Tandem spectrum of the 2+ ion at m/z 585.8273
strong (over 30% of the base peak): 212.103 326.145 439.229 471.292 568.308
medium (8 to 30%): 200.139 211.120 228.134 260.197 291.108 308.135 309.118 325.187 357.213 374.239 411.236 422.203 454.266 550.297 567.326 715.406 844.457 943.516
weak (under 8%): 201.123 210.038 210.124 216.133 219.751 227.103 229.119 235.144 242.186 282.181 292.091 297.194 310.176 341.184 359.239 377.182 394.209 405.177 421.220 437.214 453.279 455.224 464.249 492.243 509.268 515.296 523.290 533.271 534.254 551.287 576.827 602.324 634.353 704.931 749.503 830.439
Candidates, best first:
1. QVVEINEALR | 0.90
Precursor error: -0.3 ppm | Cleavages seen: 5 of 9 | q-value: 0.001 | Protein match: Carboxysome assembly protein CcmM (ccmM, O30711)
Assigned peaks:
| m/z | ion |
|---|---|
| 359.239 | y3 |
| 602.324 | y5 |
| 715.406 | y6 |
| 844.457 | y7 |
| 943.516 | y8 |
| 228.134 | b2 |
| 210.124 | b2-H2O |
| 310.176 | b3-NH3 |
| 200.139 | a2 |

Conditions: Species in the dataset: Synechococcus sp. and Picosynechococcus sp. PCC 7002. Conditions of this sample: strain: PCC 7002; material: cells; medium: A+ medium, 37 °C, continuous light; treatment: biotin-phenol 2.5 mM 30 min then H2O2 10 mM 1 min (APEX2 labelling); extract: streptavidin enrichment of biotinylated proteins, on-bead trypsin digest. Peptides were generated by digestion with trypsin. Instrument for these spectra: Q Exactive HF-X. Peaks come from MaxQuant's processed lists, in which most multiply charged fragments are given as 1+.